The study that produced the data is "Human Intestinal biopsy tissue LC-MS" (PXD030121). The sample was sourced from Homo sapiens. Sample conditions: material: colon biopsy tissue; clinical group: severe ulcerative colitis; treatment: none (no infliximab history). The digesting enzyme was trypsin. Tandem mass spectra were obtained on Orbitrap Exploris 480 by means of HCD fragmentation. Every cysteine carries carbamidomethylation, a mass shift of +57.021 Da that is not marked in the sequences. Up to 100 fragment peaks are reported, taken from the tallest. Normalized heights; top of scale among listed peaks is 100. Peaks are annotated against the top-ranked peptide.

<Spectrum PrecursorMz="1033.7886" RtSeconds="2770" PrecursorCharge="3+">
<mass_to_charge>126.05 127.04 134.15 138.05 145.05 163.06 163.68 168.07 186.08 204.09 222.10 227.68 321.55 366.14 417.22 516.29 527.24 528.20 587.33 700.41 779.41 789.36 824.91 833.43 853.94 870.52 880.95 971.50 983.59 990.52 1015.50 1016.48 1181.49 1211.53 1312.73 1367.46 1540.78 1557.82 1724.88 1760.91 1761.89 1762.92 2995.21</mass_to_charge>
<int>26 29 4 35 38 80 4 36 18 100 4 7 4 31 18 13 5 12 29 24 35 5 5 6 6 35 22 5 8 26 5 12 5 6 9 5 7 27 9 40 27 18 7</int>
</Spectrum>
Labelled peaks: y3 417.22, y4 516.29, y5 587.33, y6 700.41, y8 870.52, y12 1312.73, b9 971.50, ox HexNAc fragment 138.05, ox HexNAc-2H2O 168.07, ox HexNAc-H2O 186.08, ox HexNAc 204.09, ox HexHexNAc 366.14, ox Hex2HexNAc 528.20, Y0++ 779.41, Y1++ 880.95, Y0 1557.82
Best hit: N(HexNAc2Hex7)MSNQLGLLAVNQR at M+1 [0.90]
PTMs: an N-glycan of composition HexNAc2Hex7 on N1
Elemental formula: C122H208N24O66S
Calculated mass: 3097.3378 Da
Organism: Homo sapiens
Measured neutral mass: 3098.344 Da (M+1 peak)